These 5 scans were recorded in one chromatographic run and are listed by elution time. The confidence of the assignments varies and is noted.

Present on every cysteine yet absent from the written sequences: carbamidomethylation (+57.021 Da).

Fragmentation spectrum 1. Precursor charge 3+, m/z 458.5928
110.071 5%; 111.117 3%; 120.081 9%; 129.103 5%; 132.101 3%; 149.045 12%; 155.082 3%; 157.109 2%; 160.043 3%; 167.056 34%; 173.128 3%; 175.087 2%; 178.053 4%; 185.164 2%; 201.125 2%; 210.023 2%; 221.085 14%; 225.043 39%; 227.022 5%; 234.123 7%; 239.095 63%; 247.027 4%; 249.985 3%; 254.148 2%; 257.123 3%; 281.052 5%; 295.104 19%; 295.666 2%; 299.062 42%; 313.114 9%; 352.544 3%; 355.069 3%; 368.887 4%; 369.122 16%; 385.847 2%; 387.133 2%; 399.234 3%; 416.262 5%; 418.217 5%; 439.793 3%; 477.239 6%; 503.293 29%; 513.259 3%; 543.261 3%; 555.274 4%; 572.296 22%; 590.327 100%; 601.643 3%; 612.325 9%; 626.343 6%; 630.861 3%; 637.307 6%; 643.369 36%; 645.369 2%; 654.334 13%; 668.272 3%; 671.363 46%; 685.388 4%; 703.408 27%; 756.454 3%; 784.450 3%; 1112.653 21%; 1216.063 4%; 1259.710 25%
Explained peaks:
y1 132.101
y3 416.262
y4 503.293
y5 590.327
y5 2+ 295.666
y6 703.408
y10 1112.653
y11 1259.710
b3 418.217
b5 572.296
b6 671.363
b7 784.450
y3-NH3 399.234
y6-H2O 685.388
b5-NH3 555.274
b6-NH3 654.334
a2 234.123
a6 643.369
a7 756.454
internal PG 155.082
internal LS-CO 173.128
internal LS 201.125
internal PGV 254.148
immonium F 120.081
ID: NFRPGVLSSRQL [secure, 99%]
Modified residues: none
Neutral mass: 1372.757 Da

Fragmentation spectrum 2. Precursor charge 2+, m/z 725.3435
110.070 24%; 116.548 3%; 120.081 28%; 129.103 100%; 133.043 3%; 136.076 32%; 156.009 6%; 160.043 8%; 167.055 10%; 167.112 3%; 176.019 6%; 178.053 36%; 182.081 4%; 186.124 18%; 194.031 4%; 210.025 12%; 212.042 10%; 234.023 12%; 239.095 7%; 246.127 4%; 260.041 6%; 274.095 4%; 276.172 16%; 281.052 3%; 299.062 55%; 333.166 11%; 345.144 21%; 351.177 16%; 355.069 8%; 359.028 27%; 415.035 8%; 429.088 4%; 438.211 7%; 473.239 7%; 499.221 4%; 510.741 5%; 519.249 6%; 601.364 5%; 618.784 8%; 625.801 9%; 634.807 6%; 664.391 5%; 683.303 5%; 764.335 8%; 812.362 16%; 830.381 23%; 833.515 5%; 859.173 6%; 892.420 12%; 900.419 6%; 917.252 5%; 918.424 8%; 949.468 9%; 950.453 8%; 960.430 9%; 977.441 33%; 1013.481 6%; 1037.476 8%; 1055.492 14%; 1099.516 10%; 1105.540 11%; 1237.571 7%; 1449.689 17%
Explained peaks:
y1 182.081
y2 345.144
y3 473.239
y9 1099.516
y10 2+ 618.784
b3 351.177
b4 438.211
b7 683.303
b8 830.381
b9 977.441
b10 1105.540
b11 2+ 634.807
b3-H2O 333.166
b8-H2O 812.362
b9-NH3 960.430
b11-H2O 2+ 625.801
a2 186.124
immonium H 110.070
immonium F 120.081
immonium Y 136.076
ID: NVHSGSTFFKYY [secure, 99%]
Modified residues: none
Neutral mass: 1448.672 Da

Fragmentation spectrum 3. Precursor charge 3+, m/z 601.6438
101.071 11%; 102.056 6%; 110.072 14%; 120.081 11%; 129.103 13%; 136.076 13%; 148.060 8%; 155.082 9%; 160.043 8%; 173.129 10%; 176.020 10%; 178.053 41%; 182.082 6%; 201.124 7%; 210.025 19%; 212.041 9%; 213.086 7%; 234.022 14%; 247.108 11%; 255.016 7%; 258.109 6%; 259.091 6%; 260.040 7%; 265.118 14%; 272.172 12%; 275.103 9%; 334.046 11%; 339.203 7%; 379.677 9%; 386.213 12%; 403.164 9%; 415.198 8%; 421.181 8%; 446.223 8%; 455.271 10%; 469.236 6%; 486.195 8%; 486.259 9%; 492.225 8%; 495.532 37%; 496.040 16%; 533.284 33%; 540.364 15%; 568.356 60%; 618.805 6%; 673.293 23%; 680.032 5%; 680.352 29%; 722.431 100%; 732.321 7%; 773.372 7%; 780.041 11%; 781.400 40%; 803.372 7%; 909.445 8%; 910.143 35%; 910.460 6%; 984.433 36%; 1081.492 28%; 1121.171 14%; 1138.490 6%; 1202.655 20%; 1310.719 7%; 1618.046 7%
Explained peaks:
y1 182.082
y6 673.293
y9 984.433
y10 1081.492
b4 455.271
b5 568.356
b7 722.431
a5 540.364
internal PDHA 421.181
immonium Q 101.071
immonium H 110.072
immonium Y 136.076
ID: RQLGLPGPPDVPDHAAY [probable, 90%]
Modified residues: none
Neutral mass: 1801.910 Da

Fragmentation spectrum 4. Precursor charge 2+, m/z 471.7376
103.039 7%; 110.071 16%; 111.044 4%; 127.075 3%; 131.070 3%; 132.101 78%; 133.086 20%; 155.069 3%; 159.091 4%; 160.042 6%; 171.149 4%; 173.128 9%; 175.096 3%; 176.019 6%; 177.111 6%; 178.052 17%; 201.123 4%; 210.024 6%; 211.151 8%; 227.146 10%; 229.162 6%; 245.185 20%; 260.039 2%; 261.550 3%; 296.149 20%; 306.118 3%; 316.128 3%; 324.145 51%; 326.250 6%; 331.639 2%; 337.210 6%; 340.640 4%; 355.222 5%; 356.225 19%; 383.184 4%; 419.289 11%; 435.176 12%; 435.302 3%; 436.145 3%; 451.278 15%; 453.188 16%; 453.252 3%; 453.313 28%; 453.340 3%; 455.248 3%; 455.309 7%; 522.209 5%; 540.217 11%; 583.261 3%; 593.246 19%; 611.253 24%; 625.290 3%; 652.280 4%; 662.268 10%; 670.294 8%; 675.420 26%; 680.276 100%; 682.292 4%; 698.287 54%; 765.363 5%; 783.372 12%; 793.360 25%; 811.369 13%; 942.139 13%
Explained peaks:
y1 132.101
y2 245.185
b2 324.145
b3 453.188
b4 540.217
b5 611.253
b6 698.287
b7 811.369
b3-H2O 435.176
b4-H2O 522.209
b5-H2O 593.246
b6-H2O 680.276
b6-H2O 2+ 340.640
b7-H2O 793.360
a2 296.149
a5 583.261
a6 670.294
a7 783.372
internal SL-CO 173.128
internal SL 201.123
internal WE 316.128
immonium H 110.071
immonium W 159.091
ID: HWESASLL [probable, 95%]
Modified residues: none
Neutral mass: 941.461 Da

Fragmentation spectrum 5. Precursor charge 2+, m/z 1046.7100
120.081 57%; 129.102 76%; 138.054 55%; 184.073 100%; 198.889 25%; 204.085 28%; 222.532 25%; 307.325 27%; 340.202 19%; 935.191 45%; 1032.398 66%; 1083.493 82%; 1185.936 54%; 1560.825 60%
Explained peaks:
immonium F 120.081
ID: KLSVLLPLIFTILLLLLVA [uncertain, 60%]
Neutral mass: 2091.405 Da

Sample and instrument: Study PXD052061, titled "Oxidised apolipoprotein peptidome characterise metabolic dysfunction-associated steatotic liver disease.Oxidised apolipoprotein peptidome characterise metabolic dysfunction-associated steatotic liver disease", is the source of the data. Derived from Homo sapiens. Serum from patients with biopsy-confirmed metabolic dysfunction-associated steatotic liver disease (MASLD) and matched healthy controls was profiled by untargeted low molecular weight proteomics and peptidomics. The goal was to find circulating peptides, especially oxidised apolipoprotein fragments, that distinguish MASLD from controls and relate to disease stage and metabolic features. Sample conditions: material: serum. Prep note: protease digestion skipped. Spectrometer: Q Exactive.